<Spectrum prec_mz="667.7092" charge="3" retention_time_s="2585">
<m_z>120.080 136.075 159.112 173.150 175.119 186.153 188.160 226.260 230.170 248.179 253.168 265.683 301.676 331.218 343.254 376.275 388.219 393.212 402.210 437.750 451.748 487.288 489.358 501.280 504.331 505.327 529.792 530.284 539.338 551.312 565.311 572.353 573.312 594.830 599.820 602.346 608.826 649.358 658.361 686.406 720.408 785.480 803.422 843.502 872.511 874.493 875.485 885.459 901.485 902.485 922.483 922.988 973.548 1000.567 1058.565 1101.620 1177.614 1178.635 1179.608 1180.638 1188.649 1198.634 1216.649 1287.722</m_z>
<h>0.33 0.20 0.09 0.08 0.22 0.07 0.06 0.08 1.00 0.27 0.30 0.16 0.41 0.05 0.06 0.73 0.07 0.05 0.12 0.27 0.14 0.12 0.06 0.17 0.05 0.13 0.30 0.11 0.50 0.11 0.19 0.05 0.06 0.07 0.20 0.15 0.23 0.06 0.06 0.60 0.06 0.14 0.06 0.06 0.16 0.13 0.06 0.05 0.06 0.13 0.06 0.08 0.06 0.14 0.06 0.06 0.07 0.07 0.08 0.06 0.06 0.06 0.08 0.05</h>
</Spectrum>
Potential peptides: {"[+229.1629]-TRDGGSVVGASVFYK[+229.1629]": 0.99}
Modified residues: a TMT 6/10/11-plex tag on the N-terminus and a TMT 6/10/11-plex tag on K15 | Explained intensity: 66% | Backbone bonds with an ion: 11 of 14 | Protein's organism: Homo sapiens | Precursor neutral mass: 2000.106 Da | Stretches of unproven order: R2-D3, G4-S6
Peak identities:
120.080: immonium F
136.075: immonium Y
230.170: whole tag
301.676: b(3) 2+
331.218: b(1)
376.275: y(1)
393.212: b(6)-H2O 2+
402.210: b(6) 2+
451.748: b(7) 2+
501.280: b(8) 2+
529.792: b(9) 2+
539.338: y(2)
565.311: b(10) 2+
599.820: b(11)-H2O 2+
602.346: b(3)
608.826: b(11) 2+
649.358: b(12)-H2O 2+
658.361: b(12) 2+
686.406: y(3)
785.480: y(4)
803.422: b(6)
872.511: y(5)
874.493: a(7)
885.459: b(7)-NH3
902.485: b(7)
1000.567: y(7)
1058.565: b(9)
1188.649: a(11)
1198.634: b(11)-H2O
1216.649: b(11)

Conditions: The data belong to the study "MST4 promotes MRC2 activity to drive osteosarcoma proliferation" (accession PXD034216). Species sampled: Homo sapiens. The sample: strain: SaOS-2; material: osteosarcoma cells; tmt mix: MST4 overexpression and empty vector control, three replicates each. Proteolysis: trypsin. Fragmentation by HCD; spectra measured on Orbitrap Fusion.